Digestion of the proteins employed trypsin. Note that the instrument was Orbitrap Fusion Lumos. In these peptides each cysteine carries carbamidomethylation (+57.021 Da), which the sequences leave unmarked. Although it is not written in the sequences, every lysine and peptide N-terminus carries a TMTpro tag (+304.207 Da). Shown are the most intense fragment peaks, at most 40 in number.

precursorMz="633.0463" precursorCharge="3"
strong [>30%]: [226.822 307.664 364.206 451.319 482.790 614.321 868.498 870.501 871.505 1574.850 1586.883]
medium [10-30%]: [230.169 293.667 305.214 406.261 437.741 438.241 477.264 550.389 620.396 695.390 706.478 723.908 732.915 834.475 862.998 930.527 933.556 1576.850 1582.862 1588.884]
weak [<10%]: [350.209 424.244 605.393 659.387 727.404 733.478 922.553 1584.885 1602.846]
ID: TITIAELRDEK
Confidence in the match: 0.99
Other possibilities: none
Precursor mass error: -0.3 ppm; Share of listed intensity explained: 19%; Cleavages seen: 7 of 10; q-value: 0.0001
Labelled peaks:
| m/z | ion |
|---|---|
| 305.214 | cleaved tag |
| 406.261 | b_1 |
| 451.319 | y_1 |
| 482.790 | y_5++ |
| 620.396 | b_3 |
| 659.387 | b_9++ |
| 695.390 | y_3 |
| 723.908 | b_10++ |
| 733.478 | b_4 |
| 933.556 | b_6 |